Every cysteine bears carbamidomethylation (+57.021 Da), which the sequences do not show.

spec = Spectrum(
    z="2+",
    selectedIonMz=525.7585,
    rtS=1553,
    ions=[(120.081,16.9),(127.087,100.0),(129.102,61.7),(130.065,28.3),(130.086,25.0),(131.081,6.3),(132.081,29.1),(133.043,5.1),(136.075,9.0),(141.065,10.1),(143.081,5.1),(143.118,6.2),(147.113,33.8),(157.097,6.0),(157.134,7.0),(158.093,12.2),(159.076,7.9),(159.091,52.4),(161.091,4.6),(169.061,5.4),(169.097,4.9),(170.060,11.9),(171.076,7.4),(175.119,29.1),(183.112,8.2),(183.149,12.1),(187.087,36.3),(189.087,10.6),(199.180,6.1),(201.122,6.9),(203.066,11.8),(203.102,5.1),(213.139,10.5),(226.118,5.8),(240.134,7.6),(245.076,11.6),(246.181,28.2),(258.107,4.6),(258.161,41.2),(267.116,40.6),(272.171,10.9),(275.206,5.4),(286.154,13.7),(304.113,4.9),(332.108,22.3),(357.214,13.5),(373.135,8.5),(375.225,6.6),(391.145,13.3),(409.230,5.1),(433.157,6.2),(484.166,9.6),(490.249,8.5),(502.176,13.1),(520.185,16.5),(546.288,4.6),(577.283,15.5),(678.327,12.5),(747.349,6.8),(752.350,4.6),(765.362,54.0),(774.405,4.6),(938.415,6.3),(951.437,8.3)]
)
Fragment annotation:
147.113: y1+ +K
246.181: y2+ +V
375.225: y3+ +E
490.249: y4+ +D
577.283: y5+ +S
678.327: y6+ +T
765.362: y7+ +S
951.437: y8+ +W
286.154: b2+ +VW
129.102: y1-H2O+
130.086: y1-NH3+
357.214: y3-H2O+
747.349: y7-H2O+
258.161: a2+
304.113: TSD internal
332.108: SDE internal
391.145: STSD internal
433.157: TSDE internal
159.091: Imm-W
First choice: VWSTSDEVK
Estimated confidence: firm, 99%
Mods: none | Theoretical neutral mass: 1049.5029 Da | Mass error: -0.5 ppm | Intensity explained: 42% | Protein match: Ecotin (eco, B4F0H3) | Taxon: Proteus mirabilis | Observed mass: 1049.502 Da

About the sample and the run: The study's record names Candida albicans and Proteus mirabilis HI4320. Experimental condition: strain: HI4320; medium: KBM cell culture medium; treatment: none (unconditioned medium); time: 5 h. Proteolysis was carried out with trypsin. Instrument = Q Exactive HF.